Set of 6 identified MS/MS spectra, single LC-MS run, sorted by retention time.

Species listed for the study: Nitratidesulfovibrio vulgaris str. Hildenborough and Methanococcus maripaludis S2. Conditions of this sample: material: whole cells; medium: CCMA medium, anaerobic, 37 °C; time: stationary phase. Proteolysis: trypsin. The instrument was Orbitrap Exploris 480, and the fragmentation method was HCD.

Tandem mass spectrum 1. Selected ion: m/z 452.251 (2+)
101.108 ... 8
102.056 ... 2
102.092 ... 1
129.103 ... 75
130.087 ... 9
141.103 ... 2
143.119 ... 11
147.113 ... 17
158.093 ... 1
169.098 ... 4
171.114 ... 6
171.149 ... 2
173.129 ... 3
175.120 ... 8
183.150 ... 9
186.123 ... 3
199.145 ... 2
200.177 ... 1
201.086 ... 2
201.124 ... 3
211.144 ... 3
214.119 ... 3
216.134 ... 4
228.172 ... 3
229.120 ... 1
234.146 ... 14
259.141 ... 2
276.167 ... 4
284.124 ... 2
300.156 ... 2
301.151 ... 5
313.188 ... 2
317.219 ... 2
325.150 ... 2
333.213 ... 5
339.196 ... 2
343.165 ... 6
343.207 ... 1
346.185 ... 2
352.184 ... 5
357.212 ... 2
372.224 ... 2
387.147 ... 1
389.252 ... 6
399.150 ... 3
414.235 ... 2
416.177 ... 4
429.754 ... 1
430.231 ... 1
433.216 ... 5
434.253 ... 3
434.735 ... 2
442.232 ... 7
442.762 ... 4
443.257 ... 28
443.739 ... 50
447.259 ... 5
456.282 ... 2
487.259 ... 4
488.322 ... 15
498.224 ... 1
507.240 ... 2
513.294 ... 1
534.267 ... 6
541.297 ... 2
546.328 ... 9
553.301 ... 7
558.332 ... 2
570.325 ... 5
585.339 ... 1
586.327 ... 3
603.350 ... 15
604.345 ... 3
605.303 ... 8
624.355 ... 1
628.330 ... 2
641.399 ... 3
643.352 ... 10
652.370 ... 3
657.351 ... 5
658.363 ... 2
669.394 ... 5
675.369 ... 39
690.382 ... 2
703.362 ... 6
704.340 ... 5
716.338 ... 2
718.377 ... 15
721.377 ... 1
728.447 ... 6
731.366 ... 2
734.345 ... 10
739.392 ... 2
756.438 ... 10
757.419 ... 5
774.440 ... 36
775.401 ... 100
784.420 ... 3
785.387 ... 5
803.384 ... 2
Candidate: KGDDVITR
Probability correct: 99%
Not ruled out: none
Formula: C37H66N12O14; Protein's organism: Nitratidesulfovibrio vulgaris; Order not shown by the fragments: none
Peak labels: 101.108 (a1+), 158.093 (y1-NH3+), 169.098 (b2-NH3+), 175.120 (y1+), 186.123 (b2+), 259.141 (y2-NH3+), 276.167 (y2+), 284.124 (b3-NH3+), 301.151 (b3+), 372.224 (y3-NH3+), 389.252 (y3+), 399.150 (b4-NH3+), 416.177 (b4+), 443.739 (parent-NH3++), 488.322 (y4+), 498.224 (b5-NH3+), 585.339 (y5-H2O+), 586.327 (y5-NH3+), 603.350 (y5+), 628.330 (b6+), 718.377 (y6+), 775.401 (y7+)
Probable co-eluting peptide: KVEVNVSK/2 at m/z 451.77, with 147.113 (y1+), 228.172 (b2+), 234.146 (y2+), 333.213 (y3+), 357.212 (b3+), 447.259 (y4+), 456.282 (b4+), 546.328 (y5+), 570.325 (b5+), 669.394 (b6+), 675.369 (y6+), 774.440 (y7+)

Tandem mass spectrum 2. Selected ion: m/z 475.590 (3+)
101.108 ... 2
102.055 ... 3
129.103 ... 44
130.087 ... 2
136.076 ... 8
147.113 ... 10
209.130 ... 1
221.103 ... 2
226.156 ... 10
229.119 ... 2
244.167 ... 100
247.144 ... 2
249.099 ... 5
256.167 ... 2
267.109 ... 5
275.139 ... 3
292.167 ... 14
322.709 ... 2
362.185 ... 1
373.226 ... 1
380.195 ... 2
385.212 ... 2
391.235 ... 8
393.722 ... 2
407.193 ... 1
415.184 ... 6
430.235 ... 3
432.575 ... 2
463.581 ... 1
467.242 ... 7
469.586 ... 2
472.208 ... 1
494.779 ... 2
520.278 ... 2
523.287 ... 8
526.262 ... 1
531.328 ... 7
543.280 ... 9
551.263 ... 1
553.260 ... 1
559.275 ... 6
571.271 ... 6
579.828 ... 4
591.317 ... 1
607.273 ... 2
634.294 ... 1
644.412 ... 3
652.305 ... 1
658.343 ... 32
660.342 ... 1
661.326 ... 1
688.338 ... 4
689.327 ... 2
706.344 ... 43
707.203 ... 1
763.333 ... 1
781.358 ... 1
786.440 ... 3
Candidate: EHIGGGTELGKQAK
Probability correct: 99%
Not ruled out: none
Formula: C60H101N19O21; Protein's organism: Nitratidesulfovibrio vulgaris; Order not shown by the fragments: G10-A13
Peak labels: 101.108 (immonium K), 102.055 (a1+), 129.103 (y1-H2O+), 130.087 (y1-NH3+), 147.113 (y1+), 249.099 (b2-H2O+), 267.109 (b2+), 322.709 (y6++), 362.185 (b3-H2O+), 380.195 (b3+), 432.575 (y13+++), 469.586 (parent-H2O+++), 494.779 (y10++), 523.287 (y11++), 531.328 (y5+), 551.263 (b6+), 579.828 (y12++), 634.294 (b7-H2O+), 644.412 (y6+), 652.305 (b7+), 763.333 (b8-H2O+), 781.358 (b8+)
Probable co-eluting peptide: YKVEADPK/2 at m/z 475.26, with 244.167 (y2+), 292.167 (b2+), 391.235 (b3+), 520.278 (b4+), 559.275 (y5+), 591.317 (b5+), 658.343 (y6+), 706.344 (b6+), 786.440 (y7+)

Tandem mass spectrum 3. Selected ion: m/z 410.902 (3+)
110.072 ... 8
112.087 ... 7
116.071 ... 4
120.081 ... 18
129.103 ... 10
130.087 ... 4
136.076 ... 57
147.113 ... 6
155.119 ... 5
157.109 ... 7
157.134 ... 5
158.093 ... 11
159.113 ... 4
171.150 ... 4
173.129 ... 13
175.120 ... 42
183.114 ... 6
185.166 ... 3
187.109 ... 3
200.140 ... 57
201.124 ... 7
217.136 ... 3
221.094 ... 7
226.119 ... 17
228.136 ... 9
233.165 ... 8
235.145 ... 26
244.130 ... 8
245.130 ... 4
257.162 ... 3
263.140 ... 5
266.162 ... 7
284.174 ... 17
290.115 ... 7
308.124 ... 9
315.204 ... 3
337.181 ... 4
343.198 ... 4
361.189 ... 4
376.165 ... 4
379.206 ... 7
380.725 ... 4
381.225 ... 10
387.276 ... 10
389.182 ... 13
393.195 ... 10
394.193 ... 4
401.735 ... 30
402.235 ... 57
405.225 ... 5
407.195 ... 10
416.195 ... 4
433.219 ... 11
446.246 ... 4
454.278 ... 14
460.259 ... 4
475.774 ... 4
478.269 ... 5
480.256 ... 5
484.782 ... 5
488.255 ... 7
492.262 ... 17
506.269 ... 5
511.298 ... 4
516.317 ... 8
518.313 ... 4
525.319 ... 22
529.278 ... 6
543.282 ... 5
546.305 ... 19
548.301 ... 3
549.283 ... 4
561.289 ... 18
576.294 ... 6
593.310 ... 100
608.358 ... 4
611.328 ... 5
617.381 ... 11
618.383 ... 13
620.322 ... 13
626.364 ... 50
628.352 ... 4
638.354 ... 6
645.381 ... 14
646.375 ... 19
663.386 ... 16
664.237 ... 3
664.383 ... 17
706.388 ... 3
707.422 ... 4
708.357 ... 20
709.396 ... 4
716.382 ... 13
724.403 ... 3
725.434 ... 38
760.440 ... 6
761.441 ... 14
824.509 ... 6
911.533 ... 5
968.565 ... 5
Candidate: VYGSVVTAGIHK
Probability correct: 99%
Not ruled out: none
Formula: C56H91N15O16; Protein's organism: Nitratidesulfovibrio vulgaris; Order not shown by the fragments: V1-Y2, G9-I10
Peak labels: 110.072 (immonium H), 129.103 (y1-H2O+), 130.087 (y1-NH3+), 136.076 (immonium Y), 147.113 (y1+), 226.119 (internal GSV-H2O), 235.145 (a2+), 244.130 (internal GSV), 245.130 (b2-H2O+), 263.140 (b2+), 266.162 (y2-H2O+), 284.174 (y2+), 290.115 (internal YGS-H2O), 308.124 (internal YGS), 343.198 (internal GSVV), 389.182 (b4-H2O+), 405.225 (parent-NH3+++), 407.195 (b4+), 454.278 (y4+), 475.774 (y10-H2O++), 478.269 (a5+), 484.782 (y10++), 488.255 (b5-H2O+), 506.269 (b5+), 525.319 (y5+), 608.358 (y6-H2O+), 626.364 (y6+), 706.388 (b7+), 707.422 (y7-H2O+), 725.434 (y7+), 824.509 (y8+), 911.533 (y9+), 968.565 (y10+)

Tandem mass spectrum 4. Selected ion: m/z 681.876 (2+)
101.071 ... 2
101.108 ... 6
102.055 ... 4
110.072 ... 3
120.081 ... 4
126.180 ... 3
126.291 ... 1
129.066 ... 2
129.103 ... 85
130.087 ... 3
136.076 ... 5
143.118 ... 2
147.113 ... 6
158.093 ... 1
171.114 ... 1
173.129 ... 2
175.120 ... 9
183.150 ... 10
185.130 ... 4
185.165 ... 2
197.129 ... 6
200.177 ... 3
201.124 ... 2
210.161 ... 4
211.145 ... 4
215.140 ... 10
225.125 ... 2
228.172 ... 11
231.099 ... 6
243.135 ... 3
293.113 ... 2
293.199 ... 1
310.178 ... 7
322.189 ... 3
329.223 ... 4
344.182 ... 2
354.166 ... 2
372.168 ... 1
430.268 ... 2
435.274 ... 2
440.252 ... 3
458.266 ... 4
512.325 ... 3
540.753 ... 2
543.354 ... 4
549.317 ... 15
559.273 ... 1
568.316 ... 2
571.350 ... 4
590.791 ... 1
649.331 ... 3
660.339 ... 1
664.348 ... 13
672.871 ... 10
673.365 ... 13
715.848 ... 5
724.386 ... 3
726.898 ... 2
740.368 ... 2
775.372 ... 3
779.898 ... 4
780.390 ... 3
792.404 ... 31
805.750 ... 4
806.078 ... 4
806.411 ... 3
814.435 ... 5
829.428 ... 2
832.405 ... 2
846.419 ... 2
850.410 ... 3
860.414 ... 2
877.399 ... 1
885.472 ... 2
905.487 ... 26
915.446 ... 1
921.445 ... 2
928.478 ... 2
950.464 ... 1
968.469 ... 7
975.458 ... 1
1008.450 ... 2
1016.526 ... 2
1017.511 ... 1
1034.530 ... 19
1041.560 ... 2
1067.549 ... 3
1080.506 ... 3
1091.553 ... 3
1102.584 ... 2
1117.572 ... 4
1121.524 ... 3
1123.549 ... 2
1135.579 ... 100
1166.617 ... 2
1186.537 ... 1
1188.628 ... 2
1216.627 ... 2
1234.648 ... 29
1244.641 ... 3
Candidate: KVTEIQDNLFR
Probability correct: 99%
Not ruled out: none
Formula: C60H99N17O19; Protein's organism: Nitratidesulfovibrio vulgaris; Order not shown by the fragments: none
Peak labels: 101.071 (immonium Q), 101.108 (a1+), 102.055 (immonium E), 120.081 (immonium F), 158.093 (y1-NH3+), 173.129 (internal VT-CO), 175.120 (y1+), 200.177 (a2+), 201.124 (internal VT), 210.161 (b2-H2O+), 211.145 (b2-NH3+), 215.140 (internal EI-CO), 225.125 (internal EI-H2O), 228.172 (b2+), 231.099 (internal TE), 243.135 (internal EI), 322.189 (y2+), 329.223 (b3+), 344.182 (internal TEI), 430.268 (a4+), 435.274 (y3+), 440.252 (b4-H2O+), 458.266 (b4+), 543.354 (a5+), 549.317 (y4+), 571.350 (b5+), 664.348 (y5+), 672.871 (parent-H2O++), 673.365 (parent-NH3++), 775.372 (y6-NH3+), 792.404 (y6+), 814.435 (b7+), 905.487 (y7+), 928.478 (b8+), 1016.526 (y8-H2O+), 1017.511 (y8-NH3+), 1034.530 (y8+), 1041.560 (b9+), 1117.572 (y9-H2O+), 1135.579 (y9+), 1188.628 (b10+), 1216.627 (y10-H2O+), 1234.648 (y10+)

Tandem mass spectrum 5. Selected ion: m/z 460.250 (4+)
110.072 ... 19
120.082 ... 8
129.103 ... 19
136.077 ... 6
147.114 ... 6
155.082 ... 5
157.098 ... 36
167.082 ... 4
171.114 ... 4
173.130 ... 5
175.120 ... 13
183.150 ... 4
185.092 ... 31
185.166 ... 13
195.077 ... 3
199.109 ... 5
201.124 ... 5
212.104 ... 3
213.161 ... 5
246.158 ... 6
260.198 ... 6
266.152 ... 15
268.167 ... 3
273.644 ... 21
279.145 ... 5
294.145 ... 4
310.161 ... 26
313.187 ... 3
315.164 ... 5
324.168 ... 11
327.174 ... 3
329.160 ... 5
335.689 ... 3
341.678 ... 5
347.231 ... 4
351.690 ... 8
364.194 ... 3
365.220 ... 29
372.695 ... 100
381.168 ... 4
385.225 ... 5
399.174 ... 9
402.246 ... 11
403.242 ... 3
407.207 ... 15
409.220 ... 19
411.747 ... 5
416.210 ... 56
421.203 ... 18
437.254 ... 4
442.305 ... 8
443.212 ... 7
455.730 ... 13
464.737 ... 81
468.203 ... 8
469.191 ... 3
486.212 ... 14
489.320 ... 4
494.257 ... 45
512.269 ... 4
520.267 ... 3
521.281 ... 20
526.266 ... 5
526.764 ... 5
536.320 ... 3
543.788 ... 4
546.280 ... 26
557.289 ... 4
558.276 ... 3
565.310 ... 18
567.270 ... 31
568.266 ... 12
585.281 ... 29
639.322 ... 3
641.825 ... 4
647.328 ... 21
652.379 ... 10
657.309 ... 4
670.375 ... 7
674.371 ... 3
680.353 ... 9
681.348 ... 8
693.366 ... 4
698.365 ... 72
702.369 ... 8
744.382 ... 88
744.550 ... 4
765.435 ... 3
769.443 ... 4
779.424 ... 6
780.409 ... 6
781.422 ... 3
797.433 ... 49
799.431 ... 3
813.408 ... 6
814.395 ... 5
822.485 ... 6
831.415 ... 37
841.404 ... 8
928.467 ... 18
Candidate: NFHSVLVLPSPTHYAR
Probability correct: 99%
Not ruled out: none
Formula: C85H128N24O22; Protein's organism: Nitratidesulfovibrio vulgaris; Order not shown by the fragments: N1-S4
Peak labels: 110.072 (immonium H), 120.082 (immonium F), 136.077 (immonium Y), 157.098 (internal PS-CO), 167.082 (internal PS-H2O), 171.114 (internal PT-CO), 175.120 (y1+), 185.092 (internal PS), 185.166 (internal VL-CO), 199.109 (internal PT), 213.161 (internal VL), 246.158 (y2+), 273.644 (y4++), 310.161 (y8+++), 315.164 (y5-H2O++), 324.168 (y5++), 372.695 (y6++), 381.168 (b3-H2O+), 407.207 (y7-H2O++), 409.220 (y3+), 416.210 (y7++), 437.254 (internal HSVL), 455.730 (y8-H2O++), 464.737 (y8++), 468.203 (b4-H2O+), 486.212 (b4+), 512.269 (y9-H2O++), 521.281 (y9++), 546.280 (y4+), 557.289 (a5+), 567.270 (b5-H2O+), 585.281 (b5+), 647.328 (y5+), 670.375 (a6+), 680.353 (b6-H2O+), 698.365 (b6+), 744.382 (y6+), 769.443 (a7+), 779.424 (b7-H2O+), 780.409 (b7-NH3+), 797.433 (b7+), 813.408 (y7-H2O+), 814.395 (y7-NH3+), 831.415 (y7+), 928.467 (y8+)

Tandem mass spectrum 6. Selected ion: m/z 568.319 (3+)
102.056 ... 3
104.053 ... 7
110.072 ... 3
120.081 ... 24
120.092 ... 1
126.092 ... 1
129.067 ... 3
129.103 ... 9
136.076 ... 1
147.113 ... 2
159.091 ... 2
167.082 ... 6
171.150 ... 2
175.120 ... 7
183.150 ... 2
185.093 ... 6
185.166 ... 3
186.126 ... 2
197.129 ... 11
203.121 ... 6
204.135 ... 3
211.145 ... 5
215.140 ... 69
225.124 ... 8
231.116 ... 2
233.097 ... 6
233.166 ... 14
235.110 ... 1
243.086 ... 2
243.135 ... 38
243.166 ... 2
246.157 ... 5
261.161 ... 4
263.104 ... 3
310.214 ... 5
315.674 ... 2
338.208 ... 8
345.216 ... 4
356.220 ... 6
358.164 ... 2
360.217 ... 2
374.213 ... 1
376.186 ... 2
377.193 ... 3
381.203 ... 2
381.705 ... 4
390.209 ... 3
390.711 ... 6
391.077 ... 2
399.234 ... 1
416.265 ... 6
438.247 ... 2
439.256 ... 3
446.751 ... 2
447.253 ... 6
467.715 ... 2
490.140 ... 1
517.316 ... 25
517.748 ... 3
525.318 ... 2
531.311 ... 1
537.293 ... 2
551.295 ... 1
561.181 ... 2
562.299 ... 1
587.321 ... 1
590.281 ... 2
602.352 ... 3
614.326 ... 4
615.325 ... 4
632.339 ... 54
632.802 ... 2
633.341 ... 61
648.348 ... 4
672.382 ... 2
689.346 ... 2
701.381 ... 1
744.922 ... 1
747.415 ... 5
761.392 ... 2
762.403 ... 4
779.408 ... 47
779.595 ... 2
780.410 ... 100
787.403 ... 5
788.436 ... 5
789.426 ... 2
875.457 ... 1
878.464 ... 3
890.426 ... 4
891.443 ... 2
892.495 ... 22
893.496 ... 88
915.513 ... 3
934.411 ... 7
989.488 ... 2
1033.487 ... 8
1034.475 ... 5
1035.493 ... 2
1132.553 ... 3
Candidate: ATRPVFDKWAEVVGK
Probability correct: 90%
Not ruled out: none
Formula: C79H123N21O21; Protein's organism: Nitratidesulfovibrio vulgaris; Order not shown by the fragments: A1-V5, E11-V13
Peak labels: 102.056 (immonium E), 120.081 (immonium F), 129.103 (y1-H2O+), 147.113 (y1+), 159.091 (immonium W), 186.126 (y2-H2O+), 204.135 (y2+), 525.318 (b5+), 531.311 (y5+), 551.295 (b9++), 562.299 (parent-H2O+++), 602.352 (y6+), 672.382 (b6+), 787.403 (b7+), 788.436 (y7+), 915.513 (b8+)